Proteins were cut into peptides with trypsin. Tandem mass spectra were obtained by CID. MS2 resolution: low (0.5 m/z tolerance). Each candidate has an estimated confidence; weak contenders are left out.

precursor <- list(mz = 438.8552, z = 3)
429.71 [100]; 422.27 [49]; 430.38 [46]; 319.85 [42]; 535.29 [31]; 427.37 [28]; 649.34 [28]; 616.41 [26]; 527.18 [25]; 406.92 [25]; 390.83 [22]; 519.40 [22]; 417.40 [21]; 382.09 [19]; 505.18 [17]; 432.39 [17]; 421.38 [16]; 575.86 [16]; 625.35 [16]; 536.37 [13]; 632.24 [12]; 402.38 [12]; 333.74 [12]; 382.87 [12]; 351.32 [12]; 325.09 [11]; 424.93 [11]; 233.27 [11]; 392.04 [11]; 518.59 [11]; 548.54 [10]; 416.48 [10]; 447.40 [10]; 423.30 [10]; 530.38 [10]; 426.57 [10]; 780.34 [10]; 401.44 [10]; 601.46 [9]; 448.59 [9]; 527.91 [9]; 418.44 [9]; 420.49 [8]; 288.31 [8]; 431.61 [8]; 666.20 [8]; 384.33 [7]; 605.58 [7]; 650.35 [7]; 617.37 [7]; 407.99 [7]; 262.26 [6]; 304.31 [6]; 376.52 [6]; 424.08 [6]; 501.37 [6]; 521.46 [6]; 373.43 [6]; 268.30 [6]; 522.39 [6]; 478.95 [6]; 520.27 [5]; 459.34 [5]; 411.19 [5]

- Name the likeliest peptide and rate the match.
  M[+15.9949]ASNDMNKEMK [good, 95%]

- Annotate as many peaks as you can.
  535.29 [y(4)] | 649.34 [y(5)] | 505.18 [y(8)++] | 666.20 [b(6)] | 333.74 [b(6)++] | 519.40 [b(9)++] | 390.83 [y(6)++ or b(7)++] | 780.34 [y(6) or b(7)] | 536.37 [y(4) iso1] | 650.35 [y(5) iso1]

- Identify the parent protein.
  Uncharacterized protein (A0A8W8HVD1), residues 1 to 11; the same sequence is also encoded elsewhere (other genes: 1).

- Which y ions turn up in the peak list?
  y4, y5 and y8.

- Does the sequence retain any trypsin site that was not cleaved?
  Missed cleavages: 1; C-terminal to K8.